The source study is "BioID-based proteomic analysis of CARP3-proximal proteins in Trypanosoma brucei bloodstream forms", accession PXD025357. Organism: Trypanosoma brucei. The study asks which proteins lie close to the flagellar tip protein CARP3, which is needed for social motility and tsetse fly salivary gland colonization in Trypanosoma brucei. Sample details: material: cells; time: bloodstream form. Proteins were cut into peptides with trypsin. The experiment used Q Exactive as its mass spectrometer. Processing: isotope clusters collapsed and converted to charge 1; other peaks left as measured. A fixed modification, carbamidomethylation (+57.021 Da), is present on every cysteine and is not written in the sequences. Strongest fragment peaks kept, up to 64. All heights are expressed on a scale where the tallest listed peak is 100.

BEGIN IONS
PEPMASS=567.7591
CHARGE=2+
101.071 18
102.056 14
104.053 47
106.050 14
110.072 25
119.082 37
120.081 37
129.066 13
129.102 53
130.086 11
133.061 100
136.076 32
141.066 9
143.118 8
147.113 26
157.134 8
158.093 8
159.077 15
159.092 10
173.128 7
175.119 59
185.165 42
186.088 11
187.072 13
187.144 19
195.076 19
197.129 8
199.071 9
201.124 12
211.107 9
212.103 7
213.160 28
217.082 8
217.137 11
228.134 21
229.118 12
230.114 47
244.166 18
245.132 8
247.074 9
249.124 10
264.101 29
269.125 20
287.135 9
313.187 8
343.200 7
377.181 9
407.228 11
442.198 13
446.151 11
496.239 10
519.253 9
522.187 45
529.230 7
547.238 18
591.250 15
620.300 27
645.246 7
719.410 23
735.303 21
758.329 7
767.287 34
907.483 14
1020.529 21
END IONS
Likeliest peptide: AQNSEDILMN
Confidence: 60%
Fragment assignments: [(133.061, "y(1)+"), (104.053, "imm. M"), (264.101, "y(2)+"), (101.071, "imm. Q"), (102.056, "imm. E"), (377.181, "y(3)+"), (247.074, "y(2)-NH3+"), (645.246, "b(6)+"), (758.329, "b(7)+")]